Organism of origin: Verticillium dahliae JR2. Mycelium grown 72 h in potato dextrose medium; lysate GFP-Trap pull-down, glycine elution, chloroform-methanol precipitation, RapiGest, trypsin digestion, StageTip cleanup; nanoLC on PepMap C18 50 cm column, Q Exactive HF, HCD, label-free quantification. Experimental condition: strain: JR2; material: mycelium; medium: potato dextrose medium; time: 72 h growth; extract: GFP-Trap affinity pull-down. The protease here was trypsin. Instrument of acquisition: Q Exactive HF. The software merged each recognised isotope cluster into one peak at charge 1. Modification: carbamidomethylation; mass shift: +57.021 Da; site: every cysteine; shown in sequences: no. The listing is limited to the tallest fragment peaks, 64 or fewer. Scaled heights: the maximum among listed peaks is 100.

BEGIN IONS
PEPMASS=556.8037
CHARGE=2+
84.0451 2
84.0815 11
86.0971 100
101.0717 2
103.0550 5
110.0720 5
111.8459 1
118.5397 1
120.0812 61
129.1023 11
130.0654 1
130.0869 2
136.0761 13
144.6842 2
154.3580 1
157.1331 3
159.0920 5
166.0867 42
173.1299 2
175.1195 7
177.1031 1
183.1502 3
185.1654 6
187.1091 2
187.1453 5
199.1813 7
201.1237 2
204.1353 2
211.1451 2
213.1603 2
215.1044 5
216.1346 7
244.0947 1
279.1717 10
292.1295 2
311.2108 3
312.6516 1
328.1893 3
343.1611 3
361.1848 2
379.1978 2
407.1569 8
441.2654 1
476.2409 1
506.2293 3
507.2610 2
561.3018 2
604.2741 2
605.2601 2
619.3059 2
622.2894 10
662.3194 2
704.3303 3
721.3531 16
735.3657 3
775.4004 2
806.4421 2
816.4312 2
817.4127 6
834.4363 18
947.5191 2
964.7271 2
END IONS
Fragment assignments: 84.0451 imm(Q-NH3), 84.0815 imm(K-NH3), 86.0971 imm(L/I), 101.0717 imm(Q), 120.0812 imm(F), 136.0761 imm(Y), 166.0867 y1, 185.1654 internal VL-CO, 187.1091 internal DV-CO, 213.1603 internal VL, 215.1044 internal DV, 216.1346 b2, 244.0947 internal QD, 279.1717 y2, 292.1295 internal YQ, 328.1893 internal DVL, 343.1611 internal QDV, 361.1848 b6++, 379.1978 b3, 407.1569 internal YQD, 506.2293 internal YQDV, 507.2610 b4, 604.2741 b5-H2O, 605.2601 b5-NH3, 622.2894 b5, 704.3303 b6-NH3, 721.3531 b6, 806.4421 a7, 816.4312 b7-H2O, 817.4127 b7-NH3, 834.4363 b7, 947.5191 b8
Peptide candidates: {"SKYQDVLIF": 0.99}
Elemental formula: C53H81N11O15; Explained intensity: 80%; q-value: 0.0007; Organism: Verticillium dahliae; Observed mass: 1111.593 Da; Peptide ends: one end was not made by the enzyme; Residues the ladder does not order: S1-K2